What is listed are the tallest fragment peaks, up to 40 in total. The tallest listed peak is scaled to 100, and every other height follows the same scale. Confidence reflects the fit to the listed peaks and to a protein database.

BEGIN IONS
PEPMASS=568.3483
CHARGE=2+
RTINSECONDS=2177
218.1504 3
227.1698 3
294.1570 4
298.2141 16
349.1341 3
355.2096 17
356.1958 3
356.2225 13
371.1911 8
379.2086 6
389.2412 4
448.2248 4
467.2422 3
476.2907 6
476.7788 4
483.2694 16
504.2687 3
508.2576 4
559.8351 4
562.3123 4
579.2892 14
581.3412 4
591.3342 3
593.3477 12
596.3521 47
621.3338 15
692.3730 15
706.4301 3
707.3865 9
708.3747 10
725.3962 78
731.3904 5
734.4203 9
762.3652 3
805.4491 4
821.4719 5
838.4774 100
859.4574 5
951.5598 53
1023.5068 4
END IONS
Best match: ALILELQHAK
Match probability: 0.99
Error: +5.2 ppm; Intensity explained: 71%; Cleavages seen: 7 of 9; Observed mass: 1134.682 Da
Annotated peaks:
- 218.1504: y2
- 355.2096: y3
- 483.2694: y4
- 596.3521: y5
- 725.3962: y6
- 838.4774: y7
- 951.5598: y8
- 476.2907: y8++
- 298.2141: b3
- 707.3865: y6-H2O
- 708.3747: y6-NH3
- 559.8351: prec-NH3++
- 371.1911: internal-ELQ
- 379.2086: internal-LQH

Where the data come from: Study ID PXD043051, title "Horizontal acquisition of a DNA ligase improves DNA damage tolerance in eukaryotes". The sample was obtained from Adineta vaga. Sample conditions: material: whole animal soluble protein extract. Protease for the digest: trypsin. Mass spectrometer used: timsTOF Pro.